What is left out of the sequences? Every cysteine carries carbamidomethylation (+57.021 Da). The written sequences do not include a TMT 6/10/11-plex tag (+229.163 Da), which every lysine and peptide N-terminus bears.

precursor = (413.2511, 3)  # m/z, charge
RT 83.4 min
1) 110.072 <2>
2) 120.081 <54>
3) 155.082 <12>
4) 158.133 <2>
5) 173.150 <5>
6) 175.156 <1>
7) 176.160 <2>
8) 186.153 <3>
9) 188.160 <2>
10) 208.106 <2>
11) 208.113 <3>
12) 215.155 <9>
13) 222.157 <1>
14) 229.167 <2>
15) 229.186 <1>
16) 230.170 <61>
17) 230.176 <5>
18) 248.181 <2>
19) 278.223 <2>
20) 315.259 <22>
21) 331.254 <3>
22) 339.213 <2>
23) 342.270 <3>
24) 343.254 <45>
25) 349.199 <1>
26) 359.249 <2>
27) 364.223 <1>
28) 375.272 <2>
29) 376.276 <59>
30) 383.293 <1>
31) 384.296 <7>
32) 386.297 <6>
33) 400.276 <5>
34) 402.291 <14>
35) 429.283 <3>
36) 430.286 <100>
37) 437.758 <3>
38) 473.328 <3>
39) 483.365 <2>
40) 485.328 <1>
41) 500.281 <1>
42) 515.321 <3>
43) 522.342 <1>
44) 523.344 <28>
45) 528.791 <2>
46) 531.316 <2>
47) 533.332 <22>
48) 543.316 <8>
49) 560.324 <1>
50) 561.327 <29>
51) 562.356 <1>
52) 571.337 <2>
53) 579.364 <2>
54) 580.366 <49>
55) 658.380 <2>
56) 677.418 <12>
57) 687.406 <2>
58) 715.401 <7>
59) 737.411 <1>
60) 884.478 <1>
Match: ISMPGFK
Est. probability: 99%
Molecular formula: C52[13C]8H98N10[15N]2O13S
Explained intensity: 84%
Backbone bonds with an ion: 6 of 6
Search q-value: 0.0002
Protein match: Neuroblast differentiation-associated protein AHNAK (AHNAK, Q09666)
Organism: Homo sapiens
Order not shown by the fragments: none
Annotated peaks: 120.081 = imm. F, 155.082 = int. PG, 230.170 = tag ion, 315.259 = a1, 339.213 = y4²⁺, 343.254 = b1, 359.249 = y1-NH3, 376.276 = y1, 402.291 = a2, 430.286 = b2, 523.344 = y2, 533.332 = a3, 543.316 = b3-H2O, 561.327 = b3, 562.356 = y3-H2O, 580.366 = y3, 658.380 = b4, 677.418 = y4, 687.406 = a5, 715.401 = b5

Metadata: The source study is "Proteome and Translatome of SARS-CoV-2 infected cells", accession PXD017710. This sample is of Homo sapiens origin. The sample: run type: fraction series; material: cells; fraction: 8. Protein digestion was performed with trypsin. Instrument: Q Exactive HF, HCD.